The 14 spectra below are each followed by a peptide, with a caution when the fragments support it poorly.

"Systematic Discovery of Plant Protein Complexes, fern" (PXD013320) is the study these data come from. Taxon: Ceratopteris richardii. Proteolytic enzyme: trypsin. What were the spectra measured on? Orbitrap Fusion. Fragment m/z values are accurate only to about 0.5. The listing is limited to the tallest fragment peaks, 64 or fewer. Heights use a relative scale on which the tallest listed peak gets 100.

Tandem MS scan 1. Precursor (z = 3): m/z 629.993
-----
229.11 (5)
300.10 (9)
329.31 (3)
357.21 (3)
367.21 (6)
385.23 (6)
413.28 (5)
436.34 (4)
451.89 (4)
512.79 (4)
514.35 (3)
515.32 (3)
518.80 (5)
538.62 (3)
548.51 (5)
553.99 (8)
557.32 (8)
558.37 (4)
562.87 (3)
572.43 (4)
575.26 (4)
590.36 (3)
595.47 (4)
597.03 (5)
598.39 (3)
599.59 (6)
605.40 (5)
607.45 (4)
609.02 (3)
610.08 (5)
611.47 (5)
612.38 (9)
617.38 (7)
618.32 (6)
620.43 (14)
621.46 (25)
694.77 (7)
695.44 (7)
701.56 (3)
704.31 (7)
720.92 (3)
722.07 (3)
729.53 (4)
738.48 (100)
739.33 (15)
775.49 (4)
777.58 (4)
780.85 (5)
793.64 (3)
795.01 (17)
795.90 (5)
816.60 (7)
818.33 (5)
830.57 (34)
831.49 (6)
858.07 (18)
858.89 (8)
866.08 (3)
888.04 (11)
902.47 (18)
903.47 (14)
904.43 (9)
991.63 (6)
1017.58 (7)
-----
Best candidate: LDAISQFSTPIAVHM[Oxidation]NK (confidence 90%)
Modifications: oxidation on M15; Matched intensity: 36%; Protein match: DUF2470 domain-containing protein (KP509_19G075100, A0A8T2SPV9); Organism: Ceratopteris richardii
Peak assignments: {"y10^2": 557.32, "y13^2": 738.48, "y14^2": 795.01, "y15^2": 830.57, "y16^2": 888.04, "b2": 229.11, "b3": 300.10, "b4": 413.28, "b7": 775.49}

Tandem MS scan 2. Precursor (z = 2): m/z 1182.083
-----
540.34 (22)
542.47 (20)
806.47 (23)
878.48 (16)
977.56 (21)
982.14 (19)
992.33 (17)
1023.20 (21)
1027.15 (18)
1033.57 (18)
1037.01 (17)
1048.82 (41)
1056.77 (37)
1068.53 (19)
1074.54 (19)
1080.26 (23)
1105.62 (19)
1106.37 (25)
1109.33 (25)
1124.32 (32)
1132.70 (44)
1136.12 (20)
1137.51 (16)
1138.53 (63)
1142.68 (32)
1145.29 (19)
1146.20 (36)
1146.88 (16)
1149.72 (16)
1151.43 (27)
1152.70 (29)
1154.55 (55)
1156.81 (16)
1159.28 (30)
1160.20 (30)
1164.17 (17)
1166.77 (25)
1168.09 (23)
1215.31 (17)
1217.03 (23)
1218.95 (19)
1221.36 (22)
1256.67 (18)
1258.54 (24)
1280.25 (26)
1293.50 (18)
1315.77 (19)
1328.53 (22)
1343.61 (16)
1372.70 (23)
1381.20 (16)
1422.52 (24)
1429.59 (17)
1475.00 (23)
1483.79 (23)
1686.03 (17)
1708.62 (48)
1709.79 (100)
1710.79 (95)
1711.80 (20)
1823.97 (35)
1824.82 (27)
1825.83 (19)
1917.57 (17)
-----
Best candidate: LSLILDPDDEFIWTEETAQK (confidence 35%)
Peak assignments: {"y7": 806.47, "y8": 992.33, "y9": 1105.62, "y14": 1708.62, "y15": 1823.97, "b5": 540.34, "b11": 1258.54, "y15 M+1": 1824.82}

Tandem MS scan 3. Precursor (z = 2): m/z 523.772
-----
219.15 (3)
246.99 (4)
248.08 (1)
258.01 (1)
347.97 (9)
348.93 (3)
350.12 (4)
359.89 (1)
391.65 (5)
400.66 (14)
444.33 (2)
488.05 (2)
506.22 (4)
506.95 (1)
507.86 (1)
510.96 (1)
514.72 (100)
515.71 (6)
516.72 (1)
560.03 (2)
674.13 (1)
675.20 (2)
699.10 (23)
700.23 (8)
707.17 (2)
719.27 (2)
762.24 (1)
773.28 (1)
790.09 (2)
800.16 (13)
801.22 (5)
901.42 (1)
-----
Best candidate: VFTPNGNAAR (confidence 60%)
Peak assignments: {"y5": 488.05, "y7": 699.10, "y7^2": 350.12, "y8": 800.16, "y8^2": 400.66, "b2": 246.99, "b3": 347.97, "b8": 801.22, "y8-H2O^2": 391.65, "a2": 219.15, "precursor-H2O^2": 514.72, "y7 M+1": 700.23}

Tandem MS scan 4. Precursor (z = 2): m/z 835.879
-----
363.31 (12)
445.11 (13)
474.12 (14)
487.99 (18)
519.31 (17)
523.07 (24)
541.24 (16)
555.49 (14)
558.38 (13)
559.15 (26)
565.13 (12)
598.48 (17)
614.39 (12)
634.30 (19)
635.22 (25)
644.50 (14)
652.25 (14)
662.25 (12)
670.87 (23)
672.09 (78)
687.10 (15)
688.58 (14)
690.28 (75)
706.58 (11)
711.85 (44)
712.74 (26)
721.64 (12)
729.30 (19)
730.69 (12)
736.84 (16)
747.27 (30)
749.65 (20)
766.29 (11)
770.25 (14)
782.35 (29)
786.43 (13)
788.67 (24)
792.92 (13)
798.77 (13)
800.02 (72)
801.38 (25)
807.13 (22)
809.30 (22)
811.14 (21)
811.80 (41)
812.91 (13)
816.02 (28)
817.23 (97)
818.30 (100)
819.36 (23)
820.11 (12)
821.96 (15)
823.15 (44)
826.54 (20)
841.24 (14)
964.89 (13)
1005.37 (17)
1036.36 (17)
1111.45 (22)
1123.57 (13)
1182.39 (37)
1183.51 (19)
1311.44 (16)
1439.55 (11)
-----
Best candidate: no peptide assigned

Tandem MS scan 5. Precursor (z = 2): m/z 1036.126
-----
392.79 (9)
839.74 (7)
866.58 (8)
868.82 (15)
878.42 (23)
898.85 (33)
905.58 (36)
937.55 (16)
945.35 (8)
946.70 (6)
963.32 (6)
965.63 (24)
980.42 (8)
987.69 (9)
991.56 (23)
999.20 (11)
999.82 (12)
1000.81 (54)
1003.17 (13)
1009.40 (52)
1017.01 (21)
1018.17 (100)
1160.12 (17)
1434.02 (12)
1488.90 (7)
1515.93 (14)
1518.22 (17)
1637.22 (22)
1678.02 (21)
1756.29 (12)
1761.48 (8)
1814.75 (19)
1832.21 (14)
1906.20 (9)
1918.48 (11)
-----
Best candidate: unidentified

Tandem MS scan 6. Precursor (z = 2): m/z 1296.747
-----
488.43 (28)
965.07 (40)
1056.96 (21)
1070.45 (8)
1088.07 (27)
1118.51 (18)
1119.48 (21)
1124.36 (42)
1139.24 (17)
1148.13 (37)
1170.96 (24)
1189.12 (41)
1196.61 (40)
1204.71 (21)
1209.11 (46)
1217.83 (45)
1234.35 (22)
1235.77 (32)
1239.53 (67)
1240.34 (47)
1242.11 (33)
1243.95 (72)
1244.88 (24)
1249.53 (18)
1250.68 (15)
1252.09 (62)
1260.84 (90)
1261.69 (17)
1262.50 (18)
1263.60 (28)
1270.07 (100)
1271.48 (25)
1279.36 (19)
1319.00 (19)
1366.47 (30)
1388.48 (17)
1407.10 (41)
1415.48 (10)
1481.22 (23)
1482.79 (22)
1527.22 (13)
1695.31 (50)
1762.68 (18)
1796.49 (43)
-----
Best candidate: no reliable match

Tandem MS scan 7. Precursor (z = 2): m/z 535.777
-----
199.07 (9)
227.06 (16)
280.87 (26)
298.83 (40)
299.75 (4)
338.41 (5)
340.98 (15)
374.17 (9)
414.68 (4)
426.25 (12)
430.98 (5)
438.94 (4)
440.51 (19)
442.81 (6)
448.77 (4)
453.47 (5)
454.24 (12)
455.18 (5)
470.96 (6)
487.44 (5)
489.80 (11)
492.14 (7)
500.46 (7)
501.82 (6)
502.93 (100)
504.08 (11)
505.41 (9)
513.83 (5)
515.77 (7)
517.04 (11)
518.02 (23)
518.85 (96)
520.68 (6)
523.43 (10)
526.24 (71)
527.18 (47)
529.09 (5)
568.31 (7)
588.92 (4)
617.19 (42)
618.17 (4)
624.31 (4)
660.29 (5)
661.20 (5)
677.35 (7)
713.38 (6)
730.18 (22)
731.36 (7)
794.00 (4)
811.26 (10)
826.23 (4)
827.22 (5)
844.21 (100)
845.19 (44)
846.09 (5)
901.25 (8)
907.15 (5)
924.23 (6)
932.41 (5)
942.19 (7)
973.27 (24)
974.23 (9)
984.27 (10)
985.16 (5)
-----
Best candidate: unassigned

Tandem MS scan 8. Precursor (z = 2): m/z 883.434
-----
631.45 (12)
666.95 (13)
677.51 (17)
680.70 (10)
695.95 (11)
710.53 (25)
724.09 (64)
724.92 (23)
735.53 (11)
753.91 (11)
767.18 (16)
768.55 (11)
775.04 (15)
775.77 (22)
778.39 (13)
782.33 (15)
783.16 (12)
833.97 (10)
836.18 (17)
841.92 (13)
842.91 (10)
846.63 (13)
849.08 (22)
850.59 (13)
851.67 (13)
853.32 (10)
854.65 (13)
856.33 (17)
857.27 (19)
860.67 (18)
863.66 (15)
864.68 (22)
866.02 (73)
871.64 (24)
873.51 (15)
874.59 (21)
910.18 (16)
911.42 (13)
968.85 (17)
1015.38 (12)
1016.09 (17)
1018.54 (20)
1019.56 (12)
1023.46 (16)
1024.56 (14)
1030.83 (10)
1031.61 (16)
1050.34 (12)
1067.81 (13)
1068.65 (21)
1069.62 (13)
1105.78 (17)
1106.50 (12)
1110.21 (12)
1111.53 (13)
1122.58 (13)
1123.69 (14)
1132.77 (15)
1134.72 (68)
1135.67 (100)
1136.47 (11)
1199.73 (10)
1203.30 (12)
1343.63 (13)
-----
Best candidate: TDLANEVLKDEDFTR (confidence 80%)
Peak assignments: {"y6": 782.33, "y7": 910.18, "y8": 1023.46, "y9": 1122.58, "b8": 856.33, "b12": 1343.63, "precursor-H2O^2": 874.59}

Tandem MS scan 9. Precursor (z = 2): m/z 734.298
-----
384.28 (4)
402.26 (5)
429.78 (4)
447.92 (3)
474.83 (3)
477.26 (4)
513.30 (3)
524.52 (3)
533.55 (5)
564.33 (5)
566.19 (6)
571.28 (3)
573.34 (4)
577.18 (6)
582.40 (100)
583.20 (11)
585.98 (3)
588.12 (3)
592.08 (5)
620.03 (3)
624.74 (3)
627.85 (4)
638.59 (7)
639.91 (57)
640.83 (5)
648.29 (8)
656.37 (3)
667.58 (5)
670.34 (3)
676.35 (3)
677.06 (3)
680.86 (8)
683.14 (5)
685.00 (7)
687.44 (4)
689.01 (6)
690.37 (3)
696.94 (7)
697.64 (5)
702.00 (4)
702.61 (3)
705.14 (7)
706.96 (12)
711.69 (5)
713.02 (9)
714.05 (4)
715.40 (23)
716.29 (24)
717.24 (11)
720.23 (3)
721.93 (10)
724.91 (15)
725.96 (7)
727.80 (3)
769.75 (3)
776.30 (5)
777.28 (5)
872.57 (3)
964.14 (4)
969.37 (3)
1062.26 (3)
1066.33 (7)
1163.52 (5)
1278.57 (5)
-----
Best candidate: [Acetyl]-M[Oxidation]DPPPGQDM[Oxidation]SYR (confidence 70%)
Peak assignments: {"y5": 687.44, "y8": 969.37, "y9": 1066.33, "y10": 1163.52, "y10^2": 582.40, "y11": 1278.57, "y11^2": 639.91, "b3": 402.26, "y5-NH3": 670.34}

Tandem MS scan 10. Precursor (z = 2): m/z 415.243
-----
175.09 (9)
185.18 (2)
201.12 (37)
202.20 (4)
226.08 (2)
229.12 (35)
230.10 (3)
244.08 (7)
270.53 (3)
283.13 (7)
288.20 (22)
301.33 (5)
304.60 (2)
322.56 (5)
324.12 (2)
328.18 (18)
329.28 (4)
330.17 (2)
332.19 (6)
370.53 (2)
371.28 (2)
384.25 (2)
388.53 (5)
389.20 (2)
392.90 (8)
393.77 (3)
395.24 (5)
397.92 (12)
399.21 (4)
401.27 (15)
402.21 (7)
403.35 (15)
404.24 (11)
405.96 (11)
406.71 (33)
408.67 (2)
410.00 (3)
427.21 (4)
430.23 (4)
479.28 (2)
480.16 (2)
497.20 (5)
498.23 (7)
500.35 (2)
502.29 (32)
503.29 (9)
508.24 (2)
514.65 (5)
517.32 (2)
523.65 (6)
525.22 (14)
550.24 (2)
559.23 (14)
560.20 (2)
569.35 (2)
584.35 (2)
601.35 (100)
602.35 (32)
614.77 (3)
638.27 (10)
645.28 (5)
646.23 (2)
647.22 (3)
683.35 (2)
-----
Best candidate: DIVVAGQK (confidence 80%)
Peak assignments: {"y3": 332.19, "y4": 403.35, "y5": 502.29, "y6": 601.35, "b2": 229.12, "b3": 328.18, "b4": 427.21, "b5": 498.23, "b7": 683.35, "y6-NH3": 584.35, "a2": 201.12, "a4": 399.21, "precursor-H2O^2": 406.71, "y5 M+1": 503.29, "y6 M+1": 602.35}

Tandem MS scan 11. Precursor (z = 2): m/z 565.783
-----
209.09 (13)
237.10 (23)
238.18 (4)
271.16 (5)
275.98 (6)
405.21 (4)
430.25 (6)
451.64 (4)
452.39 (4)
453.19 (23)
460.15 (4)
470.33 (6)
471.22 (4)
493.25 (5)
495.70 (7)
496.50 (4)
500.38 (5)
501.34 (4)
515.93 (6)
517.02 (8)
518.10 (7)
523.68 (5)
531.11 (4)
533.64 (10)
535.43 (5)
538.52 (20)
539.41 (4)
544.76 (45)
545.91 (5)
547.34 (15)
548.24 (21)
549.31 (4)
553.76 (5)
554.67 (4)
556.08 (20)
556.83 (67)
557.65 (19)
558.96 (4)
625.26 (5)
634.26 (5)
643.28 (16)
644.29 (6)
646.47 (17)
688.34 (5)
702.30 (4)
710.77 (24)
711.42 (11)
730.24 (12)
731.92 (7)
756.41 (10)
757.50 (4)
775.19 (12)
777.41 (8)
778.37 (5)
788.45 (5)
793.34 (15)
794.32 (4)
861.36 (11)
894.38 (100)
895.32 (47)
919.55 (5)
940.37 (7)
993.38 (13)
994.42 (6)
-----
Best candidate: HVTFENVER (confidence 80%)
Peak assignments: {"y6": 793.34, "y7": 894.38, "y8": 993.38, "b2": 237.10, "a2": 209.09, "precursor-H2O^2": 556.83, "y6 M+1": 794.32, "y7 M+1": 895.32, "y8 M+1": 994.42}

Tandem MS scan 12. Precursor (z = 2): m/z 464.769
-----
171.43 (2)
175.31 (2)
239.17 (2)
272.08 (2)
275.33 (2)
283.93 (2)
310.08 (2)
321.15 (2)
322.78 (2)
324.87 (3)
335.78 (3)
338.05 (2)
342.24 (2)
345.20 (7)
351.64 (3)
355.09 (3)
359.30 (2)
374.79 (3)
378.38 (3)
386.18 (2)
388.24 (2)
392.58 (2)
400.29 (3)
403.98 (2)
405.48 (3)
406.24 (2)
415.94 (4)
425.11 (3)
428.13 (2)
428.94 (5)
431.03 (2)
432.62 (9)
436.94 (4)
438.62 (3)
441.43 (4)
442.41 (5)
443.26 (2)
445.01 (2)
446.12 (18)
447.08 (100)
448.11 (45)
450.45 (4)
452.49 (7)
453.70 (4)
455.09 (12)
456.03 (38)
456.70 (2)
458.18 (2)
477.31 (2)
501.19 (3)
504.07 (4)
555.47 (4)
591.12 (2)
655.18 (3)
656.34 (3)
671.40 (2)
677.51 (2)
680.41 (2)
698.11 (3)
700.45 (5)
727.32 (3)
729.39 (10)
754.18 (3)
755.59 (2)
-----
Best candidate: NLAREAVR (confidence 15%); or NIAREAVR (confidence 15%)
The sequence fits with Ile and with Leu.
Peak assignments under the best match: {"y1": 175.31, "y3": 345.20, "b4": 455.09, "precursor-H2O^2": 456.03}

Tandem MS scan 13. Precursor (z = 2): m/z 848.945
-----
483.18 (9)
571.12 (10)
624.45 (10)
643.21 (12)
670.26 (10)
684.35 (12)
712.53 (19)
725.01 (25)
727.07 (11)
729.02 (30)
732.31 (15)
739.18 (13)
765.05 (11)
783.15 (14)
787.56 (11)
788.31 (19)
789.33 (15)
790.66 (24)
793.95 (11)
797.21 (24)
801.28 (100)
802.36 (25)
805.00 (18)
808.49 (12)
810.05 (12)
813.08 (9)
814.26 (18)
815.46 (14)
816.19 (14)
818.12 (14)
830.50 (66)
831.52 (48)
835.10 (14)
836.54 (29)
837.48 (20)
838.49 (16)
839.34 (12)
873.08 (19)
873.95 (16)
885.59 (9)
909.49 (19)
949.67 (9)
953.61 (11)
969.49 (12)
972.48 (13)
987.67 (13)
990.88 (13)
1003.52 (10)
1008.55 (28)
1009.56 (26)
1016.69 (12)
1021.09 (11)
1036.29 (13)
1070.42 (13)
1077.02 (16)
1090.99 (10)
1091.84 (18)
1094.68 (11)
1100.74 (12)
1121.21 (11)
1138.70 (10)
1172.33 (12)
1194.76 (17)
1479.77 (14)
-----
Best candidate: SMLGLWVADVTTGFAK via the M+1 peak (confidence 85%)
Modifications: none; Matched intensity: 16%
Peak assignments: {"y6": 624.45, "y9": 909.49, "y10": 1008.55, "y11": 1194.76, "y15^2": 805.00, "b7": 787.56, "b6-H2O": 670.26, "a8": 830.50}

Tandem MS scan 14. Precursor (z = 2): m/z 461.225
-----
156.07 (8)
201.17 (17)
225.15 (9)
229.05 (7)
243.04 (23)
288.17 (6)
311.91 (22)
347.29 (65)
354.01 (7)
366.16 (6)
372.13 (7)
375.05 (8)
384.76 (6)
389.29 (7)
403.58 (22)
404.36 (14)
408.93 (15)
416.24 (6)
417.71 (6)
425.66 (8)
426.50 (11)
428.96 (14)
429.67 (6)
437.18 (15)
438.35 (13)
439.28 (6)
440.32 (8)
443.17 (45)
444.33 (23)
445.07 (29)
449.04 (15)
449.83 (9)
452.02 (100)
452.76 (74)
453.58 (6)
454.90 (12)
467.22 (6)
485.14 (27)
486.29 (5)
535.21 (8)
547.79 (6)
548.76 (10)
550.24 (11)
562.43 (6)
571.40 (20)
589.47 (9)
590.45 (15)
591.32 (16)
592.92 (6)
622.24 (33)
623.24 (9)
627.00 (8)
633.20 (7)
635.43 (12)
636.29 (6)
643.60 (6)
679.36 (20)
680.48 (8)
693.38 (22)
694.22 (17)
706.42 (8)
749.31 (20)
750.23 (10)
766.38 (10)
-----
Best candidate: unassigned